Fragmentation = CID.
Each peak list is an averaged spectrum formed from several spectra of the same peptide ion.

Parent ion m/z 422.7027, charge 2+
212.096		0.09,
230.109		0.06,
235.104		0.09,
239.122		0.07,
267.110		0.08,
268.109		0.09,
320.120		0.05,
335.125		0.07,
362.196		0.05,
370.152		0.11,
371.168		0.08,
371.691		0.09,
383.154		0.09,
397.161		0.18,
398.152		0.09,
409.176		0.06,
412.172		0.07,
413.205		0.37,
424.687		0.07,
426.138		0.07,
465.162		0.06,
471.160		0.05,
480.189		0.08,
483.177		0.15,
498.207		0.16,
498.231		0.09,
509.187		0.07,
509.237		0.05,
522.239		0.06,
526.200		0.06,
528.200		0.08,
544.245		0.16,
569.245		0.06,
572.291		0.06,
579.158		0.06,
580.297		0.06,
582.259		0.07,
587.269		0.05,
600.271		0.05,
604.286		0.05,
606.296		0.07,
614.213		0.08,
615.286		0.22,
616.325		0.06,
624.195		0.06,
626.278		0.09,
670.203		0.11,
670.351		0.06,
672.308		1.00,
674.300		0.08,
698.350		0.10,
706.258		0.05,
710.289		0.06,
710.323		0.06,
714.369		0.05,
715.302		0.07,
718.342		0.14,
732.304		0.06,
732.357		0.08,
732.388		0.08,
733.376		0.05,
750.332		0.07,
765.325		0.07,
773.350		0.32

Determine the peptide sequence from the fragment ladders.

With m/z 422.7027 and charge 2+, the precursor has a neutral mass of 843.391 Da.

y series, C-terminal residue first, counted from water plus a proton (19.018):
y ion 413.205: +394.187 = a gap (residues unknown)
y ion 544.245: +131.040 = M
y ion 615.286: +71.041 = A
y ion 672.308: +57.022 = G
y ion 773.350: +101.042 = T
Step from the last y ion to MH+: 71.05 = A

Reading the b ions from the N-terminus, with a proton (1.007) as the start:
b ion 230.109: +229.102 = maybe Q + T; order not shown
b ion 569.245: +339.136 = a gap (residues unknown)
Remaining mass between the last b ion and MH+ - H2O: 257.14 = maybe E + K, or R + T; order not shown

Across the two ladders, b 569.245 to the complement of y 413.205: 137.04 = H

The steps fix ATGAMH[257.14], where a mass stands for residues that they leave open.

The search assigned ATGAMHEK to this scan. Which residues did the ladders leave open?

EK weighs 257.138, for the gap of 257.14.
Whole peptide: calculated 843.391 Da, measured 843.391.

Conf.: almost certain, 99%
Identified fragments: 413.205: y3 | 544.245: y4 | 615.286: y5 | 672.308: y6 | 773.350: y7 | 230.109: b3 | 569.245: b6 | 212.096: b3-H2O | 397.161: GAMH internal